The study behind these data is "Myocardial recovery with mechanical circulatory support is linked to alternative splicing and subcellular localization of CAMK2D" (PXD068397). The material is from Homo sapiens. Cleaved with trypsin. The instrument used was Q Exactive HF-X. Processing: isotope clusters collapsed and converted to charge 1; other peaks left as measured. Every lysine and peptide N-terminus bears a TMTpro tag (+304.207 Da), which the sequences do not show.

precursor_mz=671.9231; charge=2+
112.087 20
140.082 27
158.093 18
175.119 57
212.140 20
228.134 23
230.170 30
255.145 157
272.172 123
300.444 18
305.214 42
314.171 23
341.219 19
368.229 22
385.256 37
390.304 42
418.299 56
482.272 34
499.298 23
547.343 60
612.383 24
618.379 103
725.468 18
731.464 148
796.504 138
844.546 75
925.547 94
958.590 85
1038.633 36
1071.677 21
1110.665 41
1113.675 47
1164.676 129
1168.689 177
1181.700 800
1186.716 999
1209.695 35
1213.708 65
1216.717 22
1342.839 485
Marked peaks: 112.087 is R-NH3 immonium, 158.093 is y1-NH3, 175.119 is y1, 255.145 is y2-NH3, 272.172 is y2, 305.214 is intact tag, 314.171 is EAL internal, 341.219 is LLN internal, 368.229 is y3-NH3, 385.256 is y3, 390.304 is a1, 418.299 is b1, 482.272 is y4-NH3, 499.298 is y4, 547.343 is b2, 612.383 is y5, 618.379 is b3, 725.468 is y6, 731.464 is b4, 796.504 is y7, 844.546 is b5, 925.547 is y8, 958.590 is b6, 1071.677 is b7, 1342.839 is precursor
Leading candidate: IEALLNLPR (99%)
PTMs: only the fixed ones | Precursor mass error: +0.9 ppm | Intensity explained: 44% | Protein: Complex I assembly factor TIMMDC1, mitochondrial (TIMMDC1, Q9NPL8) | Precursor neutral mass: 1341.832 Da